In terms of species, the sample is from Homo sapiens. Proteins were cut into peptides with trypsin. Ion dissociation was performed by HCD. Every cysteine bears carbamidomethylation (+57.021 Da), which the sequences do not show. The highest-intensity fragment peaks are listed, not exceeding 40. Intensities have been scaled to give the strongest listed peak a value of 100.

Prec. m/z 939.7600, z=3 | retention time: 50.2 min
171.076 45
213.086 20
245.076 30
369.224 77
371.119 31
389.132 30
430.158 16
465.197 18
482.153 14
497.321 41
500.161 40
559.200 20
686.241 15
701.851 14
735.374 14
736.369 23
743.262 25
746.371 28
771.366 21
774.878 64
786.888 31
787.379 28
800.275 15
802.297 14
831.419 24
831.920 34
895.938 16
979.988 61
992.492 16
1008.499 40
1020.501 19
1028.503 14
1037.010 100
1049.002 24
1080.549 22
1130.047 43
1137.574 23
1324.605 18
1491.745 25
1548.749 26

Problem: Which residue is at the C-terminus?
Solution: Arginine, symbol R.

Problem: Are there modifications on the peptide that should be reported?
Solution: Yes, the peptide is modified: acetylation on the N-terminus.

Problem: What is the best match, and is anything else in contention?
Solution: {"(ac)-QGSDEWGGPAELGPGEAGPGWQDKPPR": 0.90}

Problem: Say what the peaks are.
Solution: 171.076: b1; 245.076: int(DE); 369.224: y3; 389.132: int(GSDE); 430.158: b4; 497.321: y4; 559.200: b5; 746.371: y14(2+); 774.878: y15(2+); 802.297: b7; 831.419: y16(2+); 831.920: y16(2+) 13C; 895.938: y17(2+); 979.988: y19(2+); 1008.499: y20(2+); 1028.503: y21-17(2+); 1037.010: y21(2+); 1080.549: y9; 1130.047: y22(2+); 1137.574: y10; 1491.745: y14; 1548.749: y15

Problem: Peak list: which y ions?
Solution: y3, y4, y9, y10, y14, y15, y16, y17, y19, y20, y21 and y22.

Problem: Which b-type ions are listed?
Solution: b1, b4, b5 and b7.